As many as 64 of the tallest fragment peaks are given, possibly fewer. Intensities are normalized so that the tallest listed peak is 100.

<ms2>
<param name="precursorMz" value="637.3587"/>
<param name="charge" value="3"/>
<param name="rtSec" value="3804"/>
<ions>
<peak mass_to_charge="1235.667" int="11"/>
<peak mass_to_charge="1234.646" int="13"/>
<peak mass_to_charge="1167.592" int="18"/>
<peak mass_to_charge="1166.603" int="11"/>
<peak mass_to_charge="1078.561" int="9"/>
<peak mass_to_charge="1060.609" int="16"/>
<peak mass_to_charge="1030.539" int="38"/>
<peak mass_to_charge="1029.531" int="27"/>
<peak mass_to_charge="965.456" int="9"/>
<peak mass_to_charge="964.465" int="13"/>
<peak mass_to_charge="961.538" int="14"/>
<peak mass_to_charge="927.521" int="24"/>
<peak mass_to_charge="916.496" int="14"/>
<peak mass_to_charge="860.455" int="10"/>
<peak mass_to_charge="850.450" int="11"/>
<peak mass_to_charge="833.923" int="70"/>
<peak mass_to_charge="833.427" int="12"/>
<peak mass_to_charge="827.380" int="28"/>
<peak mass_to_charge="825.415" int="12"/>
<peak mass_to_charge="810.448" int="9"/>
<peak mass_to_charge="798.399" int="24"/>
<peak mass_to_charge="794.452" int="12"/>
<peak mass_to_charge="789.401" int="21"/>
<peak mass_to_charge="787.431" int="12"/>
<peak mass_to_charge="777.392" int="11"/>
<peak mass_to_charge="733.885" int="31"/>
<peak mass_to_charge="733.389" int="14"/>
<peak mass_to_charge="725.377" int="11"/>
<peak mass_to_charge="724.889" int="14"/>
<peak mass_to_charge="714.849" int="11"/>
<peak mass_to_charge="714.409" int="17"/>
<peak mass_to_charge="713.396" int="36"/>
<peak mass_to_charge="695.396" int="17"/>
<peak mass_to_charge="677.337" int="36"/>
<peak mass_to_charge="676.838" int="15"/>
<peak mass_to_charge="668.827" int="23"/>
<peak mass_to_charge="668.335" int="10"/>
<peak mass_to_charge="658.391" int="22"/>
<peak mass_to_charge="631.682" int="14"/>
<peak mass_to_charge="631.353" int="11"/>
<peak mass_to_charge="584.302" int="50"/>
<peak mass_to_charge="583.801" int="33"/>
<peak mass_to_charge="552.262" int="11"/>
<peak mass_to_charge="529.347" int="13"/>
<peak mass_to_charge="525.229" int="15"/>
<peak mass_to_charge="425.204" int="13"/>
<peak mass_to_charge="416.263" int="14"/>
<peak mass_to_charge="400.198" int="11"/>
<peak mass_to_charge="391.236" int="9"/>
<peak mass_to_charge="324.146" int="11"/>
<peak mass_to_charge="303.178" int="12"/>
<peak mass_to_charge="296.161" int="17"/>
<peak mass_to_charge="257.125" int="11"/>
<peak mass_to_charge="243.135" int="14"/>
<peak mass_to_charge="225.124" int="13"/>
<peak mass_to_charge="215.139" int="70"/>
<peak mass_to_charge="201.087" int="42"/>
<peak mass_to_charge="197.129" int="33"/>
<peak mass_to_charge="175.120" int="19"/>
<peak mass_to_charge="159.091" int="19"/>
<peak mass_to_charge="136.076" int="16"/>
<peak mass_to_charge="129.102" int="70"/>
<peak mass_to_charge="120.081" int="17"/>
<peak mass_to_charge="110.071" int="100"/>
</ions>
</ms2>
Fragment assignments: y2+ 257.125 | y6+ 713.396 | y7+ 850.450 | y9+ 1078.561 | y11+ 1234.646 | y13++ 724.889 | b3+ 391.236 | b9+ 961.538 | b10+ 1060.609 | y6-H2O+ 695.396 | b6-H2O+ 658.391 | p-H2O+++ 631.353 | p-NH3+++ 631.682 | immonium H 110.071 | immonium F 120.081 | immonium Y 136.076
Candidate: KYVATLGVEVHPLVFHT (99%)
Mods: none
Formula: C91H140N22O23
Calculated mass: 1909.0462 Da
Explained intensity: 24%
Bonds covered: 8 of 16
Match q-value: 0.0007
Observed mass: 1909.054 Da
Termini: one end was not made by the enzyme
Stretches of unproven order: K1-V3, T5-L6, G7-V8, P12-F15, H16-T17

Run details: The sample was prepared from Mus musculus. Sample conditions: material: primary myoblasts; genotype: floxed control (Tnf flox); time: 2 days differentiation; extract: nuclear protein fraction. The enzyme used for digestion was trypsin. Instrument: Orbitrap Exploris 480; fragmentation: HCD.